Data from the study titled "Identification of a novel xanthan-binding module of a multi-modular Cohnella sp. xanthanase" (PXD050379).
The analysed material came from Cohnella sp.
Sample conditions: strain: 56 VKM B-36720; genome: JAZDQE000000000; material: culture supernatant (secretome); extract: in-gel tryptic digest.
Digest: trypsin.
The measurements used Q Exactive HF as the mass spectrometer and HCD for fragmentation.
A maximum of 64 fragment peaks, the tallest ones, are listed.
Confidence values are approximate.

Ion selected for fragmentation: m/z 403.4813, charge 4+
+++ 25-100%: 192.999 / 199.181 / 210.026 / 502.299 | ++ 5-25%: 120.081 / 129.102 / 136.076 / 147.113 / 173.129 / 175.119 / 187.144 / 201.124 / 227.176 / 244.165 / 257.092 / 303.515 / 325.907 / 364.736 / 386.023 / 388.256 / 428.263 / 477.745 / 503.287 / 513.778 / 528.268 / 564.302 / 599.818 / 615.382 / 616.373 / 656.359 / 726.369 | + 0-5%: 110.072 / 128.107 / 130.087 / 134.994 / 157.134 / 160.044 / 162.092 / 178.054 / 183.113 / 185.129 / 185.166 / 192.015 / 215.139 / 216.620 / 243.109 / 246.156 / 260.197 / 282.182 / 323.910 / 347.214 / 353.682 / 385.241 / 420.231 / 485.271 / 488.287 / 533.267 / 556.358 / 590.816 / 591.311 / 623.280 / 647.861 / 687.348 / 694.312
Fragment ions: b2 at 201.124, a2 at 173.129, imm F at 120.081, y11^2 at 599.818, y9^2 at 513.778, y10^2 at 564.302, y4 at 428.263, y1 at 175.119, y12^2 at 656.359, y8^2 at 485.271, imm H at 110.072, b3-18 at 282.182, y11-17^2 at 591.311, y6^2 at 347.214, b2-18 at 183.113, y11-18^2 at 590.816, y5 at 556.358
Matches:
* VTVIATGFEHKGPVR: firm
Chemical formula: C73H119N21O20
Matched intensity: 18%
Cleavages seen: 10 of 14
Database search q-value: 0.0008
Neutral mass: 1609.896 Da